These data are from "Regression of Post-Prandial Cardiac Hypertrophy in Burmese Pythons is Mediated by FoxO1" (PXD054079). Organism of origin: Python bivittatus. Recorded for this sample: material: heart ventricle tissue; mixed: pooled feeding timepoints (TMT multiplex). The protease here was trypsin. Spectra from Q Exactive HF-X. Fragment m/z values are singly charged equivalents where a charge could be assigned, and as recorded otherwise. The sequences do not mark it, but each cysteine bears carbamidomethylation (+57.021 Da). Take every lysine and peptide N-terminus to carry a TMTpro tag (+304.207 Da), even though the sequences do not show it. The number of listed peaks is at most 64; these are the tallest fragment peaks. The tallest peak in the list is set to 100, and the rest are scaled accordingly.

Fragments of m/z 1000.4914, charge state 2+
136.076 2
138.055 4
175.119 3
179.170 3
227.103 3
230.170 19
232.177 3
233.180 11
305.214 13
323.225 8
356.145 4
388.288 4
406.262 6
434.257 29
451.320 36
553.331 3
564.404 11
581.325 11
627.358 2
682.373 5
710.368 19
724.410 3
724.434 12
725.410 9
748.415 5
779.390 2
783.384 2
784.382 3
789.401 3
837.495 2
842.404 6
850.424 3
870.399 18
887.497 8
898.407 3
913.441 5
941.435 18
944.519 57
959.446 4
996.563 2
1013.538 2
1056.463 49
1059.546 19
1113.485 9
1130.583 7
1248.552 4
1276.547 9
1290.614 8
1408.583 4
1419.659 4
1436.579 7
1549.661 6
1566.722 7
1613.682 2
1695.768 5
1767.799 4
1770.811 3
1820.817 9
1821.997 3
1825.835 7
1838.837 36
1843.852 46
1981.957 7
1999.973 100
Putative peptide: EFECAN(deam)GYCLK
Confidence: almost certain
Modified residues: deamidation on N6
Monoisotopic mass: 1998.9676 Da
Cleavages seen: 10 of 10
Protein: Complement component C9 (C9, A0A9F2R919)
Residues: 80-90
Measured neutral mass: 1998.968 Da
Residues the ladder does not order: none
Peak annotations:
451.320  y1 +K
564.404  y2 +L
724.434  y3 +C
887.497  y4 +Y
944.519  y5 +G
1059.546  y6 +N(deam)
1130.583  y7 +A
1290.614  y8 +C
1419.659  y9 +E
1566.722  y10 +F
434.257  b1 +E
581.325  b2 +F
710.368  b3 +E
870.399  b4 +C
941.435  b5 +A
1056.463  b6 +N(deam)
1113.485  b7 +G
1276.547  b8 +Y
1436.579  b9 +C
1549.661  b10 +L
406.262  a1
553.331  a2
682.373  a3
842.404  a4
913.441  a5
1248.552  a8
1408.583  a9
1999.973  p
136.076  immonium Y
305.214  intact tag